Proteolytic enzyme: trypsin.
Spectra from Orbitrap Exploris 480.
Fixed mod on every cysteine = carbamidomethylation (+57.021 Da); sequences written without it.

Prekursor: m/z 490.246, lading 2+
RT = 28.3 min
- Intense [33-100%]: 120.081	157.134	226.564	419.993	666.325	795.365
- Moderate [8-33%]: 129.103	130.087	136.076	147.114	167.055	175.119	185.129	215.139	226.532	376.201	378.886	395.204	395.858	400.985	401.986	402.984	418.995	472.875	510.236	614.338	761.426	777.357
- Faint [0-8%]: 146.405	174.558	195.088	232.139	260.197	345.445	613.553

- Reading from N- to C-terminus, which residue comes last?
  Arginine, written R.

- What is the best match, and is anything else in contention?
  AIEGVDYGR (confidence 99%)

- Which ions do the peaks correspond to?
  y1 = 175.12, y2 = 232.14, y3 = 395.20, y4 = 510.24, y6 = 666.33, y7 = 795.37, b2 = 185.13, y7-H2O = 777.36, a2 = 157.13, Y immonium = 136.08

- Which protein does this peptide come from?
  arginine--tRNA ligase (FOMPIDRAFT_1119011, S8FVF7, Fomitopsis schrenkii), residues 62 to 70.

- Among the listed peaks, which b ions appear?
  b2.

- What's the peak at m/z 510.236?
  What appears at m/z 510.236 is y4, namely the last 4 residues (DYGR), charge 1+.